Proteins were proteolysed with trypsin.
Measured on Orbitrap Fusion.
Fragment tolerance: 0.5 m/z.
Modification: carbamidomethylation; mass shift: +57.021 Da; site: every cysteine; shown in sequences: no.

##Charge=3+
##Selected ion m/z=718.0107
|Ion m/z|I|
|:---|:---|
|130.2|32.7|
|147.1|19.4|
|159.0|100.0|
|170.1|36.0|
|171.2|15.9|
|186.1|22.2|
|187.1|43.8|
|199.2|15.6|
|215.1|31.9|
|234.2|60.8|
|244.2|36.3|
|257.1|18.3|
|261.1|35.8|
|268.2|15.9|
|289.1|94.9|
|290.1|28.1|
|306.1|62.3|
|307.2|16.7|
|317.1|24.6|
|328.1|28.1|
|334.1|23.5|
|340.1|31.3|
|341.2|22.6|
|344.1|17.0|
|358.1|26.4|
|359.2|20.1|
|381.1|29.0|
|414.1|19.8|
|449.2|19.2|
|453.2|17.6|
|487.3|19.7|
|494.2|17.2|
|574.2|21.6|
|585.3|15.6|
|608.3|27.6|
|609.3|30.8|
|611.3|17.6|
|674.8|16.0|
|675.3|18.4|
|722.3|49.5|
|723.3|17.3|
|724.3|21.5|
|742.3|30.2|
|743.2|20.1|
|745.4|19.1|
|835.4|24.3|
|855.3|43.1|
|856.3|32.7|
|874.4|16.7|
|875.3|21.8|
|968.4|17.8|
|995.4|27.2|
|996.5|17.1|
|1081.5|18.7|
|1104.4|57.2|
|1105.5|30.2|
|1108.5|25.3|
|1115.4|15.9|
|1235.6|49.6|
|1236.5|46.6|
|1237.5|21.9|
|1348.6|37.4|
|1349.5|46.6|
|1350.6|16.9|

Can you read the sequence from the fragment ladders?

Neutral mass 2151.010 Da (precursor m/z 718.0107, 3+).

From the C-terminus, the y series, with water plus one proton (19.018) as its origin:
y1 147.1: +128.1 = K/Q
y2 234.2: +87.1 = S
y3 381.1: +146.9 = F
y4 494.2: +113.1 = L/I
y5 608.3: +114.1 = N
y6 745.4: +137.1 = H
y7 874.4: +129.0 = E
y9 1104.4: +230.0 = a gap that may be D + D, or E + T, or M + V (this step gives no order)
y10 1235.6: +131.2 = M
y11 1348.6: +113.0 = L/I
The last y ion falls 803.4 short of MH+, which corresponds to residues left unassigned

Putting the steps together: {803.4}LM{230.0}EHNLFS(K/Q). This is not a full sequence. Each L may be isoleucine.

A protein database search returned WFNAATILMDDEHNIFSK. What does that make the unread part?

- WFNAATI: calculated 803.397, observed 803.4
- DD: calculated 230.054, observed 230.0
Peptide mass: 2151.010 Da (calculated).

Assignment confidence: 99%
Marked peaks:
147.1	y1
159.0	immonium W
234.2	y2
306.1	a2
334.1	b2
381.1	y3
494.2	y4
608.3	y5
675.3	y11²⁺
745.4	y6
874.4	y7
1104.4	y9
1105.5	y9 iso1
1235.6	y10
1236.5	y10 iso1
1348.6	y11